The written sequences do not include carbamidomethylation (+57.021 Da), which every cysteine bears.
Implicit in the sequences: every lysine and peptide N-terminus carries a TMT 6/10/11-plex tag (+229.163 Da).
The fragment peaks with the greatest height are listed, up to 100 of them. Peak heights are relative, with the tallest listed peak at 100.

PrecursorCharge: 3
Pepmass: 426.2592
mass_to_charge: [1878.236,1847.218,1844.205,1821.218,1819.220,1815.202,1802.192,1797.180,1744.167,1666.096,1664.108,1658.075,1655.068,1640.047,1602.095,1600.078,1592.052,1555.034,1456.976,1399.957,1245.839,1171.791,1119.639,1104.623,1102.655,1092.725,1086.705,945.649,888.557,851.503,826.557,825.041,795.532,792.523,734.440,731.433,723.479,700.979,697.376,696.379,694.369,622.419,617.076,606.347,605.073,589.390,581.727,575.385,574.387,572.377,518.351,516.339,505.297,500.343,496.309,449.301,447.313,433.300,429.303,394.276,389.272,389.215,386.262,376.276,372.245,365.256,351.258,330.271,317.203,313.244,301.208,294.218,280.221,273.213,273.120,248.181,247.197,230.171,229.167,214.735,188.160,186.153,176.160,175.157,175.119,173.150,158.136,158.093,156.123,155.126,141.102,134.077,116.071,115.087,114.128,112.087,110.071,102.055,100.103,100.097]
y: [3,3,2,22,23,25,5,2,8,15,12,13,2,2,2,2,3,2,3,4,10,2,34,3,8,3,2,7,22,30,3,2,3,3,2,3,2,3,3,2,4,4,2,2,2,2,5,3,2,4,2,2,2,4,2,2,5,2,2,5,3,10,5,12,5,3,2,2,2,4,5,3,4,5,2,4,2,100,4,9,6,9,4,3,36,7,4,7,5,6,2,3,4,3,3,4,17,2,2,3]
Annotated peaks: y1 +R (175.119); y3 +VD (389.215); b1 +S (317.203); b4 +VKD (888.557); b6 +VD (1102.655); y1-NH3 (158.093); y2-NH3 (273.120); imm. R-NH3 (112.087); whole tag (230.171)
Leading candidate: SVKDVDR - low
Precursor neutral mass: 1275.756 Da

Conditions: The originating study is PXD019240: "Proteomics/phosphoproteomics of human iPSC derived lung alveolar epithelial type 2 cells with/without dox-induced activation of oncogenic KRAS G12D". The sample was sourced from Homo sapiens. Sample details: strain: iPSC line with NKX2-1 GFP and SFTPC tdTomato reporters; material: iPSC-derived alveolar epithelial type 2 cells; genotype: doxycycline-inducible KRAS G12D in AAVS1; extract: whole proteome; tmt mix: doxycycline vs vehicle. enzyme=trypsin. Measurements were performed with Q Exactive HF-X as the instrument. Charge deconvolution was applied to those fragments whose charge was readable.